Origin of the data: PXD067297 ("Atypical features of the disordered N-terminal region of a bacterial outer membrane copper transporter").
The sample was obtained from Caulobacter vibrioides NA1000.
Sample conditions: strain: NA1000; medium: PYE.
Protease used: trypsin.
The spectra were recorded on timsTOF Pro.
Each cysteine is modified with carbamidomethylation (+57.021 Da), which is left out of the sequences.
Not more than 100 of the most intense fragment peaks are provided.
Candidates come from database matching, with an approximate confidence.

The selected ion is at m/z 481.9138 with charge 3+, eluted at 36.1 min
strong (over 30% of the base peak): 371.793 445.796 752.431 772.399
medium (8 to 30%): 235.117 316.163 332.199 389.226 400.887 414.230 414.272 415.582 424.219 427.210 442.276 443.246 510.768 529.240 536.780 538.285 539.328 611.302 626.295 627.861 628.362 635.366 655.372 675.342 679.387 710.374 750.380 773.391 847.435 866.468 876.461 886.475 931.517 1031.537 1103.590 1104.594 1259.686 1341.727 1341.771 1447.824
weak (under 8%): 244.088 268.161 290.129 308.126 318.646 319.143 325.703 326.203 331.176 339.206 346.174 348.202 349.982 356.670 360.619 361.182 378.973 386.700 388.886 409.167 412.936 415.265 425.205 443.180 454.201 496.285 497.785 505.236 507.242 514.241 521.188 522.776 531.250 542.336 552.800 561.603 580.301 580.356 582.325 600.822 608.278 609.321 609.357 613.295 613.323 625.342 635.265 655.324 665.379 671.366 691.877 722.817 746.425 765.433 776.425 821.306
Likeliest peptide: NEPAFLPHIYDK
Conf.: 90%
Competing matches: none
Chemical formula: C68H98N16O19; Mass error: +0.1 ppm; Intensity explained: 13%; Bonds covered: 7 of 11; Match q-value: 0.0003; Source protein: Mg-dependent Dnase TatD (CCNA_01898, A0A0H3C8G2); Protein's organism: Caulobacter vibrioides
Ion assignments: 244.088: b2, 386.700: y6++, 400.887: y10+++, 425.205: y3, 443.246: y7++, 538.285: y4, 600.822: y10++, 675.342: y5, 772.399: y6, 1103.590: y9, 1104.594: y9 isotope